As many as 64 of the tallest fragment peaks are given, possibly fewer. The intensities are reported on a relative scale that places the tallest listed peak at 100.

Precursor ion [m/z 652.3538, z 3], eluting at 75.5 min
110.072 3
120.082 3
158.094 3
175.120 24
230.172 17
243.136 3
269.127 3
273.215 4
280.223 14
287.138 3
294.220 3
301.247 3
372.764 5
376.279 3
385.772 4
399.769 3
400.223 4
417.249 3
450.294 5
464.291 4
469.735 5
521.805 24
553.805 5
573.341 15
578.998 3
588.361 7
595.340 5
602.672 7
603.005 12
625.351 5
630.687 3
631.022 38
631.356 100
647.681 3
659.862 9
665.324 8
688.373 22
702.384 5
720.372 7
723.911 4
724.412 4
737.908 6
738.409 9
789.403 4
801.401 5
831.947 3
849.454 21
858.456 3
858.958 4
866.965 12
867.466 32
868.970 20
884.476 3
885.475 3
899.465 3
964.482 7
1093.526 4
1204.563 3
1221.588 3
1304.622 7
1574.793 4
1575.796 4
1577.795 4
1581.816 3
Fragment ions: y1 175.12; y3 417.25; y5 573.34; y6 702.38; y7 849.45; y8 964.48; y9 1093.53; y10 1221.59; b1²⁺ 294.22; b5²⁺ 553.81; b8²⁺ 720.37; y1-NH3 158.09; y2-NH3 287.14; y3-NH3 400.22; y10-NH3 1204.56; y11-CH4SO 1304.62; precursor-CH4SO³⁺ 631.02; imm. F 120.08; whole tag 230.17
Rank 1: [TMT6plex]-K[TMT6plex]M[Oxidation]QEDFEGVLER
Estimated confidence: confident
Monoisotopic mass: 1954.0236 Da
Precursor mass error: +8.2 ppm
Explained intensity: 31%
From protein: CO-methylating acetyl-CoA synthase (Dhaf_2797, B8FXA2)
Location: 391-402
Species: Desulfitobacterium hafniense

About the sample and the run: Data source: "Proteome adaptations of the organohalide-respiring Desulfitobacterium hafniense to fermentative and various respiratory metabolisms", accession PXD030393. organism=Desulfitobacterium hafniense DCB-2. Recorded for this sample: strain: DCB-2; material: cells; extract: OFF-Gel peptide fraction; fraction: 02. The proteins were cleaved with trypsin. Instrument: Orbitrap Fusion Lumos, HCD.